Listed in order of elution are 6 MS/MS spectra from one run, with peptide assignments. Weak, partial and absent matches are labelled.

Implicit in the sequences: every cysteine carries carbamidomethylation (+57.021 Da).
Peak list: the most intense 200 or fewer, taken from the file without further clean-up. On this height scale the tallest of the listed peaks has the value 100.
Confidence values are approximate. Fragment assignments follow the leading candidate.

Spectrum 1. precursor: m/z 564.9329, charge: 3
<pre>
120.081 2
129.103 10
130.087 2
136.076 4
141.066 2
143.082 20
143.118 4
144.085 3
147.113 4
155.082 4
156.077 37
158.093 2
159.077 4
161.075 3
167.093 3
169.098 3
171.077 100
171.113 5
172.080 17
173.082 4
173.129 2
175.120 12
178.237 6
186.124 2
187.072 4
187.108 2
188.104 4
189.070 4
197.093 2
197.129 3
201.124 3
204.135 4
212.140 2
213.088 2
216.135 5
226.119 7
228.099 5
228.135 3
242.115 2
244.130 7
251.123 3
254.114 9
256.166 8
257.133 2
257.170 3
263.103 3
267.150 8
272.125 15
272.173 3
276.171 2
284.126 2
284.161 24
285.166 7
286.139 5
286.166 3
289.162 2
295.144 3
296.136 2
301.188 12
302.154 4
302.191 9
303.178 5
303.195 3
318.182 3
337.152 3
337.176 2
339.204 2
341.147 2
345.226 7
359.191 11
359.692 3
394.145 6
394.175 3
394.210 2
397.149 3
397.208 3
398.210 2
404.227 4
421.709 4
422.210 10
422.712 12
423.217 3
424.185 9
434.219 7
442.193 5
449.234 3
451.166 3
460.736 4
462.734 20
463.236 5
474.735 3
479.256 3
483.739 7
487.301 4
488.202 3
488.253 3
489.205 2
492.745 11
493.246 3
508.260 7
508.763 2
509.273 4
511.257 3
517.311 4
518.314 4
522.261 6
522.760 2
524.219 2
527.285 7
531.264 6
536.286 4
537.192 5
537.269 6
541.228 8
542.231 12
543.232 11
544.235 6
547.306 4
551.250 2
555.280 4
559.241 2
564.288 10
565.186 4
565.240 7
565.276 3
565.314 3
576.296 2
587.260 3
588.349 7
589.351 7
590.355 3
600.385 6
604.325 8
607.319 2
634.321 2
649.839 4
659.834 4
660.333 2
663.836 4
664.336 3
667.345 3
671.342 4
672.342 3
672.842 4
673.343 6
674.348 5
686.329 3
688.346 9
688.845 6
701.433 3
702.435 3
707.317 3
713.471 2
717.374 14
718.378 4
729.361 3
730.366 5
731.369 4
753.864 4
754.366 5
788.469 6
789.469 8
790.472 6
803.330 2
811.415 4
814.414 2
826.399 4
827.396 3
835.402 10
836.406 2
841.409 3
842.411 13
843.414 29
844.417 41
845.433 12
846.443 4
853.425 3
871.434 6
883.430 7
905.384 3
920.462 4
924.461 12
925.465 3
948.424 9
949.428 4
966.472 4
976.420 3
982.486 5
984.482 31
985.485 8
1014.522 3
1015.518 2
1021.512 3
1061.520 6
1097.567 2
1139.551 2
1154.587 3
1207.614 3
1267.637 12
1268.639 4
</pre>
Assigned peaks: -
Match: none found
Neutral mass: 1691.777 Da

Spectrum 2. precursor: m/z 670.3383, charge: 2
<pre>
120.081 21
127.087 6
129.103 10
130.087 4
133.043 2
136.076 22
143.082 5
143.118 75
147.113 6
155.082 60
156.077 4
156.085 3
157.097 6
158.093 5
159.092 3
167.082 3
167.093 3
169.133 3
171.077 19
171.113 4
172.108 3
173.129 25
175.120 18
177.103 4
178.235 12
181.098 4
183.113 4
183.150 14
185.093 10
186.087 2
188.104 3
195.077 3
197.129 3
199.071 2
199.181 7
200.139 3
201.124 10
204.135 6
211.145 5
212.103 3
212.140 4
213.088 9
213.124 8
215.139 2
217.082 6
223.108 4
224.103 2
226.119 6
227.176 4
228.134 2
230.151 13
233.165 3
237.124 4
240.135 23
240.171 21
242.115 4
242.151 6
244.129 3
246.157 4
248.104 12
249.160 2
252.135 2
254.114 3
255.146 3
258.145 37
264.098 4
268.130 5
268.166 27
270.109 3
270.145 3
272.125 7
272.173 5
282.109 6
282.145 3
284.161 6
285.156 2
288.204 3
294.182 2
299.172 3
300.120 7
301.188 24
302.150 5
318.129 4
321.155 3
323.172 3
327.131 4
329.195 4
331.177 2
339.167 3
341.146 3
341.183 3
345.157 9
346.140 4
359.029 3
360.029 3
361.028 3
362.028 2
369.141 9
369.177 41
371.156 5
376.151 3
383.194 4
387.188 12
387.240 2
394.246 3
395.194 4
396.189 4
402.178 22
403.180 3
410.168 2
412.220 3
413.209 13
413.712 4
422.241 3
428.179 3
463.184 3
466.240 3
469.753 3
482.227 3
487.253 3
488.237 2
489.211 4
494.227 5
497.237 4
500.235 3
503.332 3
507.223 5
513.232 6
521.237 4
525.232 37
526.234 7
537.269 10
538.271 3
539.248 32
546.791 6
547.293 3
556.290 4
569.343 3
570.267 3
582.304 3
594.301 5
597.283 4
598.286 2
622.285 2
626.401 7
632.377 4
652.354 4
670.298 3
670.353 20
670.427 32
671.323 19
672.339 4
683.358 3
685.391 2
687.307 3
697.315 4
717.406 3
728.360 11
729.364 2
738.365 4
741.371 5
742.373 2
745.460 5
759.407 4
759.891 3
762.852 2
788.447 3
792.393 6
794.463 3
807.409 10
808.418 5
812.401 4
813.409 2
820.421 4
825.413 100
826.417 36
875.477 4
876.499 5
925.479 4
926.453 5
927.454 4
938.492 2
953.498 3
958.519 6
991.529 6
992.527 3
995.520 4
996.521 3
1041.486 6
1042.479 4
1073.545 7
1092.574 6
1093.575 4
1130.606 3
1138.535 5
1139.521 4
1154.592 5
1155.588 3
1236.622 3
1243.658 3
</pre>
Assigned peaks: y(1) (147.113), y(2) (204.135), y(3) (301.188), y(5) (487.253), y(8) (728.360), y(9) (825.413), y(9)^2 (413.209), y(10) (938.492), y(10)^2 (469.753), y(11) (995.520), y(12) (1092.574), y(12)^2 (546.791), b(2) (248.104), b(3) (345.157), b(4) (402.178), y(1)-H2O (129.103), y(1)-NH3 (130.087), y(3)-NH3 (284.161), y(4)-H2O (412.220), y(9)-H2O (807.409), b(6)-H2O (594.301), int(GPS-H2O) (224.103), int(GPS) (242.115), int(PGP) (252.135), int(PGL) (268.166), int(FPG) (302.150), int(PGPS) (339.167), int(GEPG) (341.146), int(PSGE) (371.156), int(PGPSG) (396.189), int(PGLPG) (422.241), int(PGPSGE) (525.232), Imm-F (120.081), b(4)+i (403.180), y(9)^2+i (413.712), int(PGPSGE)+i (526.234), y(12)^2+i (547.293), y(8)+i (729.364), y(9)-H2O+i (808.418), y(9)+i (826.417), y(11)+i (996.521), y(12)+i (1093.575)
Match: (carb)-GFPGLPGPSGEPGK, good
Precursor error: +3.9 ppm | Explained intensity: 30% | Neutral mass: 1338.662 Da

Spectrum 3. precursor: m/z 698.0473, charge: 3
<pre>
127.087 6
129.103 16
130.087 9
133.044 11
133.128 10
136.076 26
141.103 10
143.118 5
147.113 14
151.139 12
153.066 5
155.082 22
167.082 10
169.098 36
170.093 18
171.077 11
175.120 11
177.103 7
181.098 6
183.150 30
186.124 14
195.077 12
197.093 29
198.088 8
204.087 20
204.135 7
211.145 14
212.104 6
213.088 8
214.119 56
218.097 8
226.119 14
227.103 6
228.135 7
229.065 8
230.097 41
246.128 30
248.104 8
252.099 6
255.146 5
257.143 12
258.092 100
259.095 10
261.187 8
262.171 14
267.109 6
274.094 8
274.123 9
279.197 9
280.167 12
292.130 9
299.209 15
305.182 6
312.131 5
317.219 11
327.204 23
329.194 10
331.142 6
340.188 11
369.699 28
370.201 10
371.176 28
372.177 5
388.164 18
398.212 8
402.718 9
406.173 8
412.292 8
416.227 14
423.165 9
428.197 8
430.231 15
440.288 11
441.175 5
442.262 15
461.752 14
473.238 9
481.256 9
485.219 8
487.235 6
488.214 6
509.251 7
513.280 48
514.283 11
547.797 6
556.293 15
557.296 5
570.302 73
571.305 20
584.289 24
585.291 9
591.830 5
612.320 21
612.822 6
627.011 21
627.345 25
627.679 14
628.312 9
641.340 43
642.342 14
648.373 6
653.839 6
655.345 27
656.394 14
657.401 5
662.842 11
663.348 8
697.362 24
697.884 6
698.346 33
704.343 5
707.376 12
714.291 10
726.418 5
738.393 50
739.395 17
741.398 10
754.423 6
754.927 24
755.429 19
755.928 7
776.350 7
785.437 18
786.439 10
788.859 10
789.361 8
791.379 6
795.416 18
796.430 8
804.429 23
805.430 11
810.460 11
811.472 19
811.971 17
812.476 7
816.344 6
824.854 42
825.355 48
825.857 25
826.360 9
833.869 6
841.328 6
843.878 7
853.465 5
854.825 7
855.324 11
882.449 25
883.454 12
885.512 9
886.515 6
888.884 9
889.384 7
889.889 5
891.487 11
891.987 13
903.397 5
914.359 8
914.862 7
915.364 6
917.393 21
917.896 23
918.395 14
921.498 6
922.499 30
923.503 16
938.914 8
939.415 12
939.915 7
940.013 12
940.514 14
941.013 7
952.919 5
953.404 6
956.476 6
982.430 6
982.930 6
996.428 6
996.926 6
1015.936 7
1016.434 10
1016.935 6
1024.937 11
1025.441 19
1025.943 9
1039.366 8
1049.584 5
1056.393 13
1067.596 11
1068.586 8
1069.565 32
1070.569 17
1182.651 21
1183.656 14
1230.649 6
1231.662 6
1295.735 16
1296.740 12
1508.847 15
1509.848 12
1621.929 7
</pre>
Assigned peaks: y(1) (151.139), y(2) (279.197), y(3) (442.262), y(5) (656.394), y(6) (785.437), y(7) (922.499), y(7)^2 (461.752), y(8) (1069.565), y(9) (1182.651), y(9)^2 (591.830), y(10) (1295.735), y(10)^2 (648.373), y(12)^2 (726.418), y(13) (1508.847), y(13)^2 (754.927), y(14) (1621.929), y(14)^2 (811.472), y(15)^2 (891.487), y(16)^2 (940.013), y(16)^3 (627.011), b(2) (214.119), b(5) (584.289), y(1)-H2O (133.128), y(2)-H2O (261.187), y(2)-NH3 (262.171), b(2)-NH3 (197.093), a(2) (186.124), a(5) (556.293), int(IGG) (228.135), int(IGGV) (327.204), int(CIG) (331.142), int(PCI) (371.176), int(CIGG) (388.164), int(PCIG) (428.197), int(NPCI) (485.219), Imm-C(cam) (133.044), Imm-Y (136.076), int(PCI)+i (372.177), a(5)+i (557.296), b(5)+i (585.291), y(16)^3+i (627.345), y(16)^3+2i (627.679), y(5)+i (657.401), y(13)^2+i (755.429), y(13)^2+2i (755.928), y(6)+i (786.439), y(14)^2+i (811.971), y(14)^2+2i (812.476), y(15)^2+i (891.987), y(7)+i (923.503), y(16)^2+i (940.514), y(16)^2+2i (941.013), y(8)+i (1070.569), y(9)+i (1183.656), y(10)+i (1296.740), y(13)+i (1509.848)
Match: VNPCIGGVILFHETLYQK(+4), firm
Precursor error: +3.6 ppm | Explained intensity: 31% | Species: Homo sapiens | Neutral mass: 2091.120 Da

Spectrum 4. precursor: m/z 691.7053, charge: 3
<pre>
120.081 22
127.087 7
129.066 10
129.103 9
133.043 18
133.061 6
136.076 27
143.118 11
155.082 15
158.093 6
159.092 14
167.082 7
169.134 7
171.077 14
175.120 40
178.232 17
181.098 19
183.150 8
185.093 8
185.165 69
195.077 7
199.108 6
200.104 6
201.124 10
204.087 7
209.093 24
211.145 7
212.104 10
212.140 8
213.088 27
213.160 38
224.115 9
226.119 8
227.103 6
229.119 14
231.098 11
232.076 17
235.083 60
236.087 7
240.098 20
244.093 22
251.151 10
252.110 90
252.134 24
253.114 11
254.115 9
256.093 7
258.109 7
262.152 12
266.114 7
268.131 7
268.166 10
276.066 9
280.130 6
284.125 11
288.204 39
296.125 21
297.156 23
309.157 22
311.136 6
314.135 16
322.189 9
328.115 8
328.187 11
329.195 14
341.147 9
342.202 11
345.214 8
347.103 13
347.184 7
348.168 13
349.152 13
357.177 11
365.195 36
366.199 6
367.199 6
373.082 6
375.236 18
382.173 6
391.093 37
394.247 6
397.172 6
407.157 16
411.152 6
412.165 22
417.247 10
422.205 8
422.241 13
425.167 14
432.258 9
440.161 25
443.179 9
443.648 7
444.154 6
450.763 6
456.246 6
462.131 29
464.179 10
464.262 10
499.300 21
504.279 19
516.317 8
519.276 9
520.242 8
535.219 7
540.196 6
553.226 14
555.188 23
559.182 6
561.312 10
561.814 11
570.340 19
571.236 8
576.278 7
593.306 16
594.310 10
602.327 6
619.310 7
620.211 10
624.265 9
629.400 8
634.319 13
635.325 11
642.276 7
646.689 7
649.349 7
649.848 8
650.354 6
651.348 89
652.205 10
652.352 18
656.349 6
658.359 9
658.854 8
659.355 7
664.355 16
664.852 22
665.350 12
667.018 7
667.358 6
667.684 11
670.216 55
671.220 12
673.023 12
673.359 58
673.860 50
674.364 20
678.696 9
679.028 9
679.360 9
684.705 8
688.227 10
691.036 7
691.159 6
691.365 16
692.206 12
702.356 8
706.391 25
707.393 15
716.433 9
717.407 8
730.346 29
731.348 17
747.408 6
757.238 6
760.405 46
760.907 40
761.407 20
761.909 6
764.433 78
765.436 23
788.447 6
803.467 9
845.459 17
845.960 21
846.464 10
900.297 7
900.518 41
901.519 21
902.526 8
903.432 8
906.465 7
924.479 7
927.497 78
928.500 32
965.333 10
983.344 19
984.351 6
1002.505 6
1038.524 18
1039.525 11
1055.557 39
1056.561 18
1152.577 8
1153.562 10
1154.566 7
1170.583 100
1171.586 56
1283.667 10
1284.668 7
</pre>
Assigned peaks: y(13)^2 (651.348), b(2) (155.082), b(3) (252.134), b(4) (309.157), b(8) (673.359), y(1)-H2O (129.103), y(7)-NH3 (764.433), y(13)-H2O (1283.667), y(15)-H2O^2 (747.408), a(2) (127.087), precursor^3 (691.036), Imm-F (120.081), b(8)+i (674.364), precursor^3+i (691.365), y(7)-NH3+i (765.436), y(13)-H2O+i (1284.668)
Match: GPPGPPGLPGPPGPDGFLFGLK at M+2, speculative
Neutral mass: 2072.094 Da (M+2 peak)

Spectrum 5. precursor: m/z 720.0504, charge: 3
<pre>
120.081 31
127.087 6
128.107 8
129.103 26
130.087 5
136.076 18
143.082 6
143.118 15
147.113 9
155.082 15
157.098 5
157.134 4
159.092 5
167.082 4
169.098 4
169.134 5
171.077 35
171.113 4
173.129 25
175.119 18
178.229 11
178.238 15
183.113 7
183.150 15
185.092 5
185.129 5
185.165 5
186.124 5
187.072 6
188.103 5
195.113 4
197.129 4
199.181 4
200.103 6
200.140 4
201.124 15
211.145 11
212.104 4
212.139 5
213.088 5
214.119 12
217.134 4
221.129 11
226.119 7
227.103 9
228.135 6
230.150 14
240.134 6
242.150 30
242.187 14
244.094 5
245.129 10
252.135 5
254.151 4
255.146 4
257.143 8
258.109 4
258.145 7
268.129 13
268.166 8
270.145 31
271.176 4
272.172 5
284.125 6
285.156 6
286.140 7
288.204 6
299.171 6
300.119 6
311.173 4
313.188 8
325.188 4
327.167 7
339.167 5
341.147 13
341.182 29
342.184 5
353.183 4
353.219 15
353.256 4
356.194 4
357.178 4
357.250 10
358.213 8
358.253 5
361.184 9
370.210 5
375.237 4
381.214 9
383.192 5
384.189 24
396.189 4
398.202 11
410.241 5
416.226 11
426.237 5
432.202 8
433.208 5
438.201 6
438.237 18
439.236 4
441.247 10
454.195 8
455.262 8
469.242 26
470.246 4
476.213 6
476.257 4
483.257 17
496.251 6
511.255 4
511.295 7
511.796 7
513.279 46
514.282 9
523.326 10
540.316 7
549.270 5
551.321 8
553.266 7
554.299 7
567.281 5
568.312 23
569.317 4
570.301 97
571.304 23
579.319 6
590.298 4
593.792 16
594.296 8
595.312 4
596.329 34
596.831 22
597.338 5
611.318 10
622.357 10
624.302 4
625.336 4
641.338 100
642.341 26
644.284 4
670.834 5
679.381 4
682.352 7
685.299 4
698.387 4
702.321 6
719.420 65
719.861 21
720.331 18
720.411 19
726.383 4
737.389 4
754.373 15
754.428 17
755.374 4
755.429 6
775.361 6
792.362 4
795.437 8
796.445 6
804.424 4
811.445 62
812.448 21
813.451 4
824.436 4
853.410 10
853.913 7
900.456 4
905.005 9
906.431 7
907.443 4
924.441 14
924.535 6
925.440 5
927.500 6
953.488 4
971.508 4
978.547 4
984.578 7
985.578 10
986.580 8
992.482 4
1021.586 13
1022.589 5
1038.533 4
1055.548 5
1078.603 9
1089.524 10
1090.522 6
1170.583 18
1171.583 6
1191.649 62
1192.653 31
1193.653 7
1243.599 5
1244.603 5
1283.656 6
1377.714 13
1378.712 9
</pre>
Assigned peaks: -
Match: no confident match
Neutral mass: 2157.129 Da

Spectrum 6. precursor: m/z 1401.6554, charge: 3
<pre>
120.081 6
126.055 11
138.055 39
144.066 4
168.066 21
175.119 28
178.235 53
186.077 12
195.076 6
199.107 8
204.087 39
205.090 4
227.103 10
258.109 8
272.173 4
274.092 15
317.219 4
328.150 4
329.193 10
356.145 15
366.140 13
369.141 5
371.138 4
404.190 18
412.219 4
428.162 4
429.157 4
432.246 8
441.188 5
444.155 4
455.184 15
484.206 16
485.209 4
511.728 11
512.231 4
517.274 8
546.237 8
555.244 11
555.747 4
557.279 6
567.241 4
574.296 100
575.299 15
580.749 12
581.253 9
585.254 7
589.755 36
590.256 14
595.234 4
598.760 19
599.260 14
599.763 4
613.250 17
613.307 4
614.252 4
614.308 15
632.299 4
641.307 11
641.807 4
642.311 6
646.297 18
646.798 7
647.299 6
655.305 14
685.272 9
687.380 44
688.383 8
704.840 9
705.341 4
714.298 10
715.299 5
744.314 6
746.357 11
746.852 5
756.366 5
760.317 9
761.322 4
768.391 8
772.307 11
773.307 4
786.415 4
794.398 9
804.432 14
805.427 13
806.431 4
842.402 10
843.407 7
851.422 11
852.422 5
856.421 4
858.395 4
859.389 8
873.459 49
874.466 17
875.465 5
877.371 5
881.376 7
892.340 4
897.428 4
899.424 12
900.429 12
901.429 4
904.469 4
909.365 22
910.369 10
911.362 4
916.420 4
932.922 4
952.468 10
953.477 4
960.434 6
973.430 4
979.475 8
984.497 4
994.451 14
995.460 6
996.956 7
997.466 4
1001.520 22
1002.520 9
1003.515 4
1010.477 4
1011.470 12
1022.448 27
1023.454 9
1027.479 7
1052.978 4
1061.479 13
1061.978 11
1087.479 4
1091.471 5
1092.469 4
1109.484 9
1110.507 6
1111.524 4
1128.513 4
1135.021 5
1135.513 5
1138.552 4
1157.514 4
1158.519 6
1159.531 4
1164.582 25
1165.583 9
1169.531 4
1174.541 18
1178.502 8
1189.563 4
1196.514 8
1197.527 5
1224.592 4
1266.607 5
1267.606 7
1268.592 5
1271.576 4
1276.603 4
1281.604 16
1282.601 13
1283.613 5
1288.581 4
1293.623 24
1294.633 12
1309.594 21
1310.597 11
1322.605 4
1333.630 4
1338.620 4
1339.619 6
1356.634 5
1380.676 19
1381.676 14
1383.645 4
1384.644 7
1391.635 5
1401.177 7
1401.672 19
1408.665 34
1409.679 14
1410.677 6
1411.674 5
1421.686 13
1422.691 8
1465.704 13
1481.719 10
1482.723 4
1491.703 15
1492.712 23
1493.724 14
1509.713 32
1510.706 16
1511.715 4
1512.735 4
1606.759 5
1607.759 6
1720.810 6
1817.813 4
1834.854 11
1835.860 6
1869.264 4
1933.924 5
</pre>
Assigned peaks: -
Match: no reliable match
Neutral mass: 4201.944 Da

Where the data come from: Sample species: Homo sapiens. The study examines newly synthesised proteins in human intervertebral disc tissue to compare young (scoliosis surgery) and aged degenerated discs. Nucleus pulposus and annulus fibrosus explants were cultured ex vivo with heavy arginine and lysine so that only newly made proteins carry the label. Sample conditions: material: annulus fibrosus; clinical group: adolescent idiopathic scoliosis (young, non-degenerated); treatment: ex vivo explant culture with heavy arginine and lysine in hypoxia (1% oxygen); time: 7 days; medium: arginine- and lysine-free alpha-MEM with 10% dialysed FBS, Arg6 and Lys4. Digestion was done with trypsin. Instrument: Orbitrap Fusion Lumos (fragmentation by HCD).